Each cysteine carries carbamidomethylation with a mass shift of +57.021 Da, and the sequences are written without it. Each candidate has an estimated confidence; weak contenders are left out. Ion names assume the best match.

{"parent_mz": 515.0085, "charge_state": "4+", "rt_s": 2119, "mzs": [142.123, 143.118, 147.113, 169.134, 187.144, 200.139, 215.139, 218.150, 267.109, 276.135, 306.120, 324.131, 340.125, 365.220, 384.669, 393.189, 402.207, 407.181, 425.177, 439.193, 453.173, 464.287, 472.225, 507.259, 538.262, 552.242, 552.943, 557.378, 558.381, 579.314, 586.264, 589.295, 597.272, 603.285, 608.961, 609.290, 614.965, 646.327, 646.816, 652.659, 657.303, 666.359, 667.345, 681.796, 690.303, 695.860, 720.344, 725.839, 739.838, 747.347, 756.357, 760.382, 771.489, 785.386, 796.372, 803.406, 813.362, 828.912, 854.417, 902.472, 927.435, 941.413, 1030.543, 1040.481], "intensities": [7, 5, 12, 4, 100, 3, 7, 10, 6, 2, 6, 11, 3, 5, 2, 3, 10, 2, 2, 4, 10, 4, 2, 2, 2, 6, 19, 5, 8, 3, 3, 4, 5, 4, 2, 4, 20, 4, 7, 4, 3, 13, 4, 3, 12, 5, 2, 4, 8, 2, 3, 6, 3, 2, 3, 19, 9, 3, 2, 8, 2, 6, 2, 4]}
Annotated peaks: y1 +K (147.113), y2 +A (218.150), y3 +F (365.220), y4 +V (464.287), y5 +D (579.314), y7 +HS (803.406), y7²⁺ (402.207), y8 +V (902.472), y11²⁺ +NFQ (646.327), y12²⁺ +V (695.860), y13²⁺ +E (760.382), y13³⁺ (507.259), y14²⁺ +H (828.912), y14³⁺ (552.943), y16³⁺ +GE (614.965), y17³⁺ +I (652.659), b2 +TI (215.139), b5 +GEH (538.262), y2-H2O (200.139), a2 (187.144), internal EH (267.109), internal FQ (276.135), internal GEH-H2O (306.120), internal GEH (324.131), internal HSD (340.125), internal VHSD (439.193), internal GEHE (453.173)
Match: TIGEHEVNFQVHSDVFAK
Est. probability: 99%
Modifications: none
Elemental formula: C92H137N25O29
Calculated mass: 2056.0014 Da
Precursor error: +1.7 ppm
Matched intensity: 64%
Cleavages seen: 13 of 17
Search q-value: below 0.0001
Source protein: Large ribosomal subunit protein bL9 (rplI, Q7MYU9)
Position in protein: 124-141
Species: Photorhabdus laumondii
Residues the ladder does not order: G3-E4, N8-Q10, H12-S13

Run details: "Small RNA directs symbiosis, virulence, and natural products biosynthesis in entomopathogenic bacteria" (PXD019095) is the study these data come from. Sample from Photorhabdus laumondii. Proteins were digested with trypsin. MS used: Q Exactive.